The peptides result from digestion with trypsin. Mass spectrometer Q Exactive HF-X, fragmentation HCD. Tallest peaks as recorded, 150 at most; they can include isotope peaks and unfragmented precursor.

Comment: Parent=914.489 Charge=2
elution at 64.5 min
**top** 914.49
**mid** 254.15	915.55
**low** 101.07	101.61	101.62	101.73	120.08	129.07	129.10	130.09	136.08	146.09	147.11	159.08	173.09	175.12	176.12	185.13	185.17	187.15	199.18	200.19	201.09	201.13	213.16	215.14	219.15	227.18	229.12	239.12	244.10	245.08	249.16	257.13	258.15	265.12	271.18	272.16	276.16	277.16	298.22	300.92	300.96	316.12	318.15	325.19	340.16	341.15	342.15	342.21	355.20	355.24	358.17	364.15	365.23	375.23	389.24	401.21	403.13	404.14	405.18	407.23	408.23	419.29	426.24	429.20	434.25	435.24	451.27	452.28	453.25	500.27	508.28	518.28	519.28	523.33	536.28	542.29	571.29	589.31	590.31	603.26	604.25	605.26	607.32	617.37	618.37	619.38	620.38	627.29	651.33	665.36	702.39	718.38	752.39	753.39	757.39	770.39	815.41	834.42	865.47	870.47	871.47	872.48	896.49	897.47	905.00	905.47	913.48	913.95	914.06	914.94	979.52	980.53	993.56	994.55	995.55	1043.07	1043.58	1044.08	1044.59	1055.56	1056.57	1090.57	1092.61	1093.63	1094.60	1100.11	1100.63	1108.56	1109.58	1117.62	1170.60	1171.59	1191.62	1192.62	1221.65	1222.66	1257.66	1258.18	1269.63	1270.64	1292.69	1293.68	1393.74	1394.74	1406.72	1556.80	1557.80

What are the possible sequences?
GTLYTALENISFEIEK, 99%

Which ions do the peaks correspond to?
b3-H2O	254.15
y9	1108.56
y11	1292.69
y12	1393.74
y10	1221.65
y6	752.39
y8	979.52
immonium Y	136.08
y10 13C	1222.66
b3	272.16
b6-H2O	589.31
y4	518.28
y12 13C	1394.74
y11 13C	1293.68
immonium F	120.08
y5	665.36
y3	389.24
y1	147.11
y8 13C	980.53
parent-H2O++	905.47
y7	865.47
y2	276.16
b7-H2O	702.39
y6 13C	753.39
y1-H2O	129.10
y1-NH3	130.09
y2-H2O	258.15
y13	1556.80
b6	607.32
int(SFE)	364.15
y13-NH3++	770.39
y4 13C	519.28
b5	536.28
a5	508.28
y13 13C	1557.80
b2	159.08